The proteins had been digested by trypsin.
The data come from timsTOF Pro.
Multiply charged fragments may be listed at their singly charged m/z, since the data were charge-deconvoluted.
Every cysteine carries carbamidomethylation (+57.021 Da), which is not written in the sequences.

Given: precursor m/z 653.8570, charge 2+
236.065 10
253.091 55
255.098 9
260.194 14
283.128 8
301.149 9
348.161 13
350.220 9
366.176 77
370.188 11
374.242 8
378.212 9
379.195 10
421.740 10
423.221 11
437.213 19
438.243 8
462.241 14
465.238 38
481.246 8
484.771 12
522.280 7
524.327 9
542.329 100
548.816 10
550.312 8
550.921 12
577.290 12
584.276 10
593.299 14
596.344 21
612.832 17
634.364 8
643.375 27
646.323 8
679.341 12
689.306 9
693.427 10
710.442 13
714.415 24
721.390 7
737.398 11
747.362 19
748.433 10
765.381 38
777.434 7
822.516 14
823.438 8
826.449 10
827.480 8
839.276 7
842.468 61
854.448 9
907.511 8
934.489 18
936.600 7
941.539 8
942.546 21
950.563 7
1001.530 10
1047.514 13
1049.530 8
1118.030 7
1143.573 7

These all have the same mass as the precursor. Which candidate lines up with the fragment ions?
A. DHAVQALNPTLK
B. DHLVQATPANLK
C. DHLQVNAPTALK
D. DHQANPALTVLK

Candidate B. b and y ions with a match: 4 for A, 15 for B, 8 for C and 4 for D.

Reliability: 99%
Peaks accounted for: 253.091 [b2], 260.194 [y2], 301.149 [internal-QAT], 348.161 [b3-H2O], 366.176 [b3], 374.242 [y3], 421.740 [y8²⁺], 465.238 [b4], 542.329 [y5], 593.299 [b5], 596.344 [y11²⁺], 643.375 [y6], 646.323 [b6-H2O], 714.415 [y7], 765.381 [b7], 842.468 [y8], 941.539 [y9], 1047.514 [b10], 1143.573 [b11-NH3]